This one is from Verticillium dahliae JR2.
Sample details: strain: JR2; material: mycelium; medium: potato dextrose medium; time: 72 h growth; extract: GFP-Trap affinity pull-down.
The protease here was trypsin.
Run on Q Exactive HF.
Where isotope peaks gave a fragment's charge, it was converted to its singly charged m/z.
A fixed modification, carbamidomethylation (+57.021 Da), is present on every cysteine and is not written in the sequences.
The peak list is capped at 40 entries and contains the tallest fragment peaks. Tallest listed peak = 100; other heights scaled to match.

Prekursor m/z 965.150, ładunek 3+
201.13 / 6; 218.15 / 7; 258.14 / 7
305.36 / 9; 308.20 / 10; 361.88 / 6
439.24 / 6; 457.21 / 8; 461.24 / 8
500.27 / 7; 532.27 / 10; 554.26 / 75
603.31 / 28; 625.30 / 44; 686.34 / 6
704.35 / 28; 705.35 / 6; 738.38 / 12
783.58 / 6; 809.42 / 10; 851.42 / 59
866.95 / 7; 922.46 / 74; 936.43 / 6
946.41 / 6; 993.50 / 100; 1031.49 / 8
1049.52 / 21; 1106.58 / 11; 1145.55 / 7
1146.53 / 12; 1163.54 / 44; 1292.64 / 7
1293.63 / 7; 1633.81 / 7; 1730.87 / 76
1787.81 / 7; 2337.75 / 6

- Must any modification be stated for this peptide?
  Nope.

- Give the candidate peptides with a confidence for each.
  SLGLESYDALNPPLMDAIAAFTAANEAK
Reliability: confident, 99%

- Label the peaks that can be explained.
  * 201.13 = b2
* 218.15 = y2
* 258.14 = b3
* 308.20 = internal PPL
* 439.24 = internal PPLM
* 461.24 = y4
* 500.27 = b5
* 532.27 = y5
* 554.26 = internal PPLMD
* 603.31 = y6
* 625.30 = internal PPLMDA
* 686.34 = y7-H2O
* 704.35 = y7
* 851.42 = y8
* 922.46 = y9
* 936.43 = b9
* 993.50 = y10
* 1031.49 = b10-H2O
* 1049.52 = b10
* 1106.58 = y11
* 1145.55 = b11-H2O
* 1146.53 = b11-NH3
* 1163.54 = b11
* 1292.64 = y13
* 1633.81 = y16
* 1730.87 = y17